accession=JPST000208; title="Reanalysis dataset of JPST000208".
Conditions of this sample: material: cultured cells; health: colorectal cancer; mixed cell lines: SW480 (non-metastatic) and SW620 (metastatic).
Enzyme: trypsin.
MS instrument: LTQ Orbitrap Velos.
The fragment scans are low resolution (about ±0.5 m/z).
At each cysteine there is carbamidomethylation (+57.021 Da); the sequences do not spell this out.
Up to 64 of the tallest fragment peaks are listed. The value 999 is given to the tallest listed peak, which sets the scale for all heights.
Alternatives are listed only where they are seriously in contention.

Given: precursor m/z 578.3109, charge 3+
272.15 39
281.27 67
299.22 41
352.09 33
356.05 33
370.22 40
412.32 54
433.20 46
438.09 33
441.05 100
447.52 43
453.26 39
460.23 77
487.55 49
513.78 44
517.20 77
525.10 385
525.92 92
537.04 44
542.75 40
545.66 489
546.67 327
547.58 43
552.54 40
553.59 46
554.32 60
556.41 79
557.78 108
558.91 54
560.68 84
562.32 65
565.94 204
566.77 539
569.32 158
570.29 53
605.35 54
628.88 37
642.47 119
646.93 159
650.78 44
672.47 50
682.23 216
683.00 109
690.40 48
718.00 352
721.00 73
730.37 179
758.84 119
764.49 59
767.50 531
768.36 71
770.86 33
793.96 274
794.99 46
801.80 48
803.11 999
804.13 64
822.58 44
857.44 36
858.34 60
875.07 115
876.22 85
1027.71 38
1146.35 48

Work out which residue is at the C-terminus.
Lysine, i.e. K.

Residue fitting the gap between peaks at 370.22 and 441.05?
A residue mass of 71.04, that of alanine (A), matches the observed gap of 70.83.

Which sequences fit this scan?
KAVAATSTKGQEQSAQK, 90%

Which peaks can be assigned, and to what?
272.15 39 n/a
281.27 67 n/a
299.22 41 b3
352.09 33 b4-H2O
356.05 33 n/a
370.22 40 b4
412.32 54 n/a
433.20 46 y4
438.09 33 y8++
441.05 100 b5
447.52 43 n/a
453.26 39 n/a
460.23 77 n/a
487.55 49 n/a
513.78 44 n/a
517.20 77 n/a
525.10 385 b6-NH3
525.92 92 b6-NH3 iso1
537.04 44 n/a
542.75 40 n/a
545.66 489 n/a
546.67 327 n/a
547.58 43 n/a
552.54 40 y10++
553.59 46 n/a
554.32 60 n/a
556.41 79 n/a
557.78 108 n/a
558.91 54 n/a
560.68 84 n/a
562.32 65 n/a
565.94 204 n/a
566.77 539 n/a
569.32 158 n/a
570.29 53 n/a
605.35 54 n/a
628.88 37 n/a
642.47 119 n/a
646.93 159 y12++
650.78 44 b13++
672.47 50 n/a
682.23 216 y13++
683.00 109 n/a
690.40 48 n/a
718.00 352 y14++
721.00 73 n/a
730.37 179 b8
758.84 119 y15-NH3++ or y15-H2O++
764.49 59 n/a
767.50 531 y15++
768.36 71 n/a
770.86 33 n/a
793.96 274 b16++ or y16-H2O++
794.99 46 n/a
801.80 48 n/a
803.11 999 y16++
804.13 64 n/a
822.58 44 n/a
857.44 36 n/a
858.34 60 b9
875.07 115 y8
876.22 85 n/a
1027.71 38 n/a
1146.35 48 n/a

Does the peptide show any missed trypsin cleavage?
The count is 2, after K1 and K9.